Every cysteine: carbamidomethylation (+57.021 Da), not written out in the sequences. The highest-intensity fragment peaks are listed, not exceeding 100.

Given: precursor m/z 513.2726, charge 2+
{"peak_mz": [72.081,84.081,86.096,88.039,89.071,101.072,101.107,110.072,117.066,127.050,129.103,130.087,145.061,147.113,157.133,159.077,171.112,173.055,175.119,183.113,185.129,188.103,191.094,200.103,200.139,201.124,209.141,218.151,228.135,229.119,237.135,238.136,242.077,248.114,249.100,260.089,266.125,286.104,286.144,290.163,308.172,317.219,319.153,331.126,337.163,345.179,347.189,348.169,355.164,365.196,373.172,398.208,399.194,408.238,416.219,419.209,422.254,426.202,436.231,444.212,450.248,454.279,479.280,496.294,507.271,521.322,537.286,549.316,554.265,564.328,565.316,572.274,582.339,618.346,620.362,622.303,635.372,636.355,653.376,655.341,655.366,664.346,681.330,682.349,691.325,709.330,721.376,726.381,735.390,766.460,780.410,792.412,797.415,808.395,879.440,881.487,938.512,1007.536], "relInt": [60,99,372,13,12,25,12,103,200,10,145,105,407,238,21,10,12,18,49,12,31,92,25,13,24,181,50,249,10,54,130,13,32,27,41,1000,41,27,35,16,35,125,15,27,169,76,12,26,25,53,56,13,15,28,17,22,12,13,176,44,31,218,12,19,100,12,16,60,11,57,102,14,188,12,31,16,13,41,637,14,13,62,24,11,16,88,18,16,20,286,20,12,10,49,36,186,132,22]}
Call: SGDLAQHVAK, probability 99%
PTMs: none
Formula: C43H72N14O15
Monoisotopic mass: 1024.5302 Da
Precursor mass error: +0.5 ppm
Share of listed intensity explained: 85%
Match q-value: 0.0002
Protein: Phosphate-specific transport system accessory protein PhoU (SRIMR7_16395, A0ABY3Z0C0)
Location: 93-102
Residues the ladder does not order: none
Peak annotations: 147.11 [y1], 218.15 [y2], 317.22 [y3], 454.28 [y4], 582.34 [y5], 653.38 [y6], 766.46 [y7], 881.49 [y8], 938.51 [y9], 145.06 [b2], 260.09 [b3], 373.17 [b4], 444.21 [b5], 572.27 [b6], 709.33 [b7], 355.16 [b7^2], 808.40 [b8], 879.44 [b9], 129.10 [y1-18], 130.09 [y1-17], 200.14 [y2-18], 201.12 [y2-17], 565.32 [y5-17], 127.05 [b2-18], 242.08 [b3-18], 426.20 [b5-18], 117.07 [a2], 345.18 [a4], 416.22 [a5], 681.33 [a7], 157.13 [internal LA-28], 171.11 [internal VA], 173.06 [internal GD], 185.13 [internal LA], 200.10 [internal AQ], 209.14 [internal HV-28], 229.12 [internal DL], 237.14 [internal HV], 266.13 [internal QH], 308.17 [internal HVA], 337.16 [internal AQH], 365.20 [internal QHV], 436.23 [internal AQHV], 450.25 [internal LAQH], 72.08 [Imm-V], 84.08 [Imm-K-17], 86.10 [Imm-L/I], 88.04 [Imm-D], 101.07 [Imm-Q], 101.11 [Imm-K], 110.07 [Imm-H]

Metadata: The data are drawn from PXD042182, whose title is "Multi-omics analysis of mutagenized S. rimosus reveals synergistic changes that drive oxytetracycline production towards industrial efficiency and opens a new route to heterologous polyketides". The analysed material came from Streptomyces rimosus subsp. rimosus. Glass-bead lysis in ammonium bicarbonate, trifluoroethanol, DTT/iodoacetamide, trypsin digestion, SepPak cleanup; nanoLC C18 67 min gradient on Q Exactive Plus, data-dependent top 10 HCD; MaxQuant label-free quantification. Recorded for this sample: material: cells. Protease used: trypsin. Note that fragments of known charge are reported as if singly charged.